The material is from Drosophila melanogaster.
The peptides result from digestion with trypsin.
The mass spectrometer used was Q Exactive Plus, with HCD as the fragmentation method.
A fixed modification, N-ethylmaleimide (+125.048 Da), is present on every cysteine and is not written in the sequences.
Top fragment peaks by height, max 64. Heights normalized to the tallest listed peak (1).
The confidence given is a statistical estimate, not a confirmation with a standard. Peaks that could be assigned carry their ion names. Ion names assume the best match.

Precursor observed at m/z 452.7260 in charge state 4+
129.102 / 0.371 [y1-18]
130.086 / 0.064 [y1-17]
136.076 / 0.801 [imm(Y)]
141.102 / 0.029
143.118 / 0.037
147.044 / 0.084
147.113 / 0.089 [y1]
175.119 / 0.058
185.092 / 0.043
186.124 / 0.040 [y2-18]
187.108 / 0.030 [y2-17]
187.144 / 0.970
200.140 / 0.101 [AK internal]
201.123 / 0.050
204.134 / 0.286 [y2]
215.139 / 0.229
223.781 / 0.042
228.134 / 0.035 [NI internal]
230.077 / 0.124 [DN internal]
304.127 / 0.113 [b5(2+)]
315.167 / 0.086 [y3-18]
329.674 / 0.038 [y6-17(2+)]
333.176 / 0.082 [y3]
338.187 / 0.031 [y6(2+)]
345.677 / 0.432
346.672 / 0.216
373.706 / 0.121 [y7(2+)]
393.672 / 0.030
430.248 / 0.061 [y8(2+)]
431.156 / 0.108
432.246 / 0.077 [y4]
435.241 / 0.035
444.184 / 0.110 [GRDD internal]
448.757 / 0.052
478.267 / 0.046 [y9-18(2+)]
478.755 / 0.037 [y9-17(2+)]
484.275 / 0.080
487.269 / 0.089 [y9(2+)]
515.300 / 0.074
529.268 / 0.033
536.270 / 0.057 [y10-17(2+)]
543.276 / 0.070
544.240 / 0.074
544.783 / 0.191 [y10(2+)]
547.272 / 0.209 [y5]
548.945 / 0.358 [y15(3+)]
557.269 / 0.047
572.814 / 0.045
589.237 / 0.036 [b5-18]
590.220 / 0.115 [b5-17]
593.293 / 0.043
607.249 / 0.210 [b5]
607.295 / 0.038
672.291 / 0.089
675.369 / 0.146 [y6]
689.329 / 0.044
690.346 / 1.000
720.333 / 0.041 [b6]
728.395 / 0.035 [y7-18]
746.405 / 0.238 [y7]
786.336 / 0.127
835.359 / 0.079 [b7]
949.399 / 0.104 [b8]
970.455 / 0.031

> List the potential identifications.
YGRDDIDNIAKDVEGK
Confidence: 99%